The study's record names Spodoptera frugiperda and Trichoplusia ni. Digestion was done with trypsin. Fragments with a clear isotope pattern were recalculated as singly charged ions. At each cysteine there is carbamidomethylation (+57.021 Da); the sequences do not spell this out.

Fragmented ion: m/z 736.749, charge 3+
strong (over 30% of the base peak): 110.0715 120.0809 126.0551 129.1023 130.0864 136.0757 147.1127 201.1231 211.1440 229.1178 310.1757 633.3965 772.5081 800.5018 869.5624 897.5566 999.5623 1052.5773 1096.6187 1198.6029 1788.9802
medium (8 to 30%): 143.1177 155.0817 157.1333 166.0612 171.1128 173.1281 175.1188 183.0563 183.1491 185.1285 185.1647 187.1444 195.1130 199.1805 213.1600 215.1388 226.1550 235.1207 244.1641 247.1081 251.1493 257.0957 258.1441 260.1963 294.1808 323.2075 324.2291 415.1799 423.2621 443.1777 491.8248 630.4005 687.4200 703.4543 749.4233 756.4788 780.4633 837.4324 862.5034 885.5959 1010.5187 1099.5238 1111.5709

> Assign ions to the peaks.
147.11 = y1 +K, 310.18 = y2 +Y, 423.26 = y3 +I, 633.40 = y5 +PL, 780.46 = y6 +F, 1010.52 = y8 +DD, 1111.57 = y9 +T, 1198.60 = y10 +S, 1788.98 = y16, 195.11 = b2 +PP, 897.56 = b9, 129.10 = y1-H2O, 130.09 = y1-NH3, 869.56 = a9, 323.21 = int. PPK, 324.23 = int. PLI, 630.40 = int. PPKPPL, 120.08 = immonium F, 136.08 = immonium Y

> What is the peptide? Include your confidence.
* PPPKPPLGLLSTDDFPLIYK (confidence 0.98)

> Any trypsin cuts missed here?
It has none.

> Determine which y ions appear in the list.
y1, y2, y3, y5, y6, y8, y9, y10 and y16.

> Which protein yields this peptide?
Tetratricopeptide repeat protein 14 homolog isoform X1 (LOC118273012, A0A9R0D9L1, Spodoptera frugiperda), residues 222 to 241 (other genes whose proteins hold it: 1).

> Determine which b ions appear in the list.
b2 and b9.